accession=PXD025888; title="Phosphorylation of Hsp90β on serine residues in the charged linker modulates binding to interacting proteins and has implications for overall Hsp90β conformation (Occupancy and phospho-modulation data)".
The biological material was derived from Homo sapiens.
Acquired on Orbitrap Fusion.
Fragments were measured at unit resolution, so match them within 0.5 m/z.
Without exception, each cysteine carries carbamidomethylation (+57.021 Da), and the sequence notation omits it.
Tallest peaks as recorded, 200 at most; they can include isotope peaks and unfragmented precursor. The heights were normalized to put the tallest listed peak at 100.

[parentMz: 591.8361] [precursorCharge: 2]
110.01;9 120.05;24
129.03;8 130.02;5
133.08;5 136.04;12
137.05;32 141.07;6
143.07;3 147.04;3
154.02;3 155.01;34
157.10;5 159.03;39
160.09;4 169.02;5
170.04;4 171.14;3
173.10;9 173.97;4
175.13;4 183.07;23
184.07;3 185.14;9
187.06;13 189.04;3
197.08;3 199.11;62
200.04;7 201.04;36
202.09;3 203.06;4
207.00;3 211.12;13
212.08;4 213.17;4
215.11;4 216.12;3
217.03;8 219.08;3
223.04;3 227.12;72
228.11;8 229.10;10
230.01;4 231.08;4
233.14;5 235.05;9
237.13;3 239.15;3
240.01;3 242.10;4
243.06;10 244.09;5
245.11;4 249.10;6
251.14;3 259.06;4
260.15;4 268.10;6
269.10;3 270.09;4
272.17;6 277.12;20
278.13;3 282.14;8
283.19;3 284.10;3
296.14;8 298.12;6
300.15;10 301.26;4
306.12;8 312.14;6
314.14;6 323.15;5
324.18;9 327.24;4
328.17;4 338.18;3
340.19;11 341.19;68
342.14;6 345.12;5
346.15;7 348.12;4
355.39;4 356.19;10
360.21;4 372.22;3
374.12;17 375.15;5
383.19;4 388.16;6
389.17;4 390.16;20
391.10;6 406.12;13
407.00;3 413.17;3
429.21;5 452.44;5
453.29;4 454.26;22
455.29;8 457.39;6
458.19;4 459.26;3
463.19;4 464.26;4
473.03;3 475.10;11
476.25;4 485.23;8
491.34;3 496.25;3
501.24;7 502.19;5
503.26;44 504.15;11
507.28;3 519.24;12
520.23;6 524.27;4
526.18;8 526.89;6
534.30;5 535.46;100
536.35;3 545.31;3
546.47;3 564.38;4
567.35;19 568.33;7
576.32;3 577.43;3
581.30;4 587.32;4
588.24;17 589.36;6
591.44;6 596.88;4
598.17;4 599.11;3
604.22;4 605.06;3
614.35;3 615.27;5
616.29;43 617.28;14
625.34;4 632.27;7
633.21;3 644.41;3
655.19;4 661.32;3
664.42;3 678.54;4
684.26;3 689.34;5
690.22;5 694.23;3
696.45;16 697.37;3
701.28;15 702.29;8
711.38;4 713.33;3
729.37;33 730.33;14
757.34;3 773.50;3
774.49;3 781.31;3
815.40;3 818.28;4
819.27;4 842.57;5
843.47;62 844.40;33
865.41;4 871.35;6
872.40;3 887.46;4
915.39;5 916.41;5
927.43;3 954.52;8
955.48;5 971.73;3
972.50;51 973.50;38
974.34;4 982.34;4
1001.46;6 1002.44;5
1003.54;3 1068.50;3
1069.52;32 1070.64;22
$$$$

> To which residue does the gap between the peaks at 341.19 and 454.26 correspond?
The spacing of 113.07 matches leucine or isoleucine (L/I), whose residue mass is 113.08.

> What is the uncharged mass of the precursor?
1181.658 Da, the result of (m/z minus 1.00728) times 2.

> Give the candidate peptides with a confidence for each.
IPEFELLWK[+8.0142]
Confidence: high, 99%

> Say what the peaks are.
- 155.01: y1
- 341.19: y2
- 454.26: y3
- 567.35: y4
- 696.45: y5
- 843.47: y6
- 972.50: y7
- 1069.52: y8
- 535.46: y8^2
- 211.12: b2
- 340.19: b3
- 616.29: b5
- 729.37: b6
- 137.05: y1-18
- 324.18: y2-17
- 954.52: y7-18
- 711.38: b6-18
- 183.07: a2
- 312.14: a3
- 588.24: a5
- 120.05: imm(F)
- 159.03: imm(W)
- 455.29: y3 13C
- 568.33: y4 13C
- 617.28: b5 13C
- 697.37: y5 13C
- 730.33: b6 13C
- 844.40: y6 13C
- 973.50: y7 13C
- 1070.64: y8 13C

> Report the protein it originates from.
Integrator complex subunit 3 (INTS3, Q68E01), residues 265 to 273.